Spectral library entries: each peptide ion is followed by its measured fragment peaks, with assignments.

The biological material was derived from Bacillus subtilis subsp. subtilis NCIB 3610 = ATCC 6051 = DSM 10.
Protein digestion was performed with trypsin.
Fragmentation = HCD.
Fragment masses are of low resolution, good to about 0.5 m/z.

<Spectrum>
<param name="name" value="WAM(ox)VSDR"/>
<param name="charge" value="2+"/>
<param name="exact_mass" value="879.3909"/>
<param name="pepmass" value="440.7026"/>
<mz>201.13 202.09 213.20 219.13 230.15 241.10 258.11 280.31 312.20 315.14 315.97 317.15 324.17 341.08 360.13 377.14 386.27 400.30 405.08 408.68 423.22 432.30 476.17 477.32 486.10 532.13 542.24 553.25 559.20 560.27 603.16 623.34 630.25 631.32 685.20 694.22 695.26 749.21 789.28 790.19</mz>
<ab>10 6 28 12 35 30 21 12 7 10 19 6 11 6 10 37 7 57 9 7 6 58 54 9 8 10 7 7 71 16 7 68 100 17 8 71 17 7 7 6</ab>
<label>"" "" "" "" "a(2)" "" "b(2)" "" "y(5)^2" "" "" "" "" "" "y(3)-NH3" "y(3) or a(3)" "" "" "b(3)" "" "" "" "y(4)" "y(4) isotope" "b(4)-H2O" "" "" "" "" "" "" "y(5)" "" "" "" "y(6)" "y(6) isotope" "" "" ""</label>
</Spectrum>
Probability: 99%

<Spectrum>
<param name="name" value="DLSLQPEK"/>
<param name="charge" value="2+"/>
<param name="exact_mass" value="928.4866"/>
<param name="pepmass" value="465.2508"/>
<mz>201.07 201.97 208.12 227.11 229.11 240.13 242.14 245.09 258.11 276.11 294.22 295.12 298.15 299.45 316.19 329.17 337.21 351.17 352.13 355.22 366.12 373.18 374.25 383.25 411.23 413.06 447.14 456.31 483.26 484.17 485.13 501.20 539.14 614.21 615.20 654.30 684.26 701.24 702.37 745.35</mz>
<ab>100 9 3 8 17 2 2 1 5 5 2 2 8 1 5 3 2 2 3 6 2 73 6 2 2 1 2 2 8 14 3 5 2 8 3 2 2 57 14 2</ab>
<label>"a(2)" "" "" "" "b(2)" "" "" "" "y(2)-H2O" "y(2)" "" "" "b(3)-H2O" "" "b(3)" "" "" "" "" "y(3)-H2O" "" "y(3)" "y(3) isotope" "" "b(4)-H2O" "" "" "precursor-H2O^2" "y(4)-H2O" "y(4)-NH3" "y(4)-NH3 isotope" "y(4)" "" "y(5)" "y(5) isotope" "b(6)" "y(6)-NH3" "y(6)" "y(6) isotope" ""</label>
</Spectrum>
Probability: 99%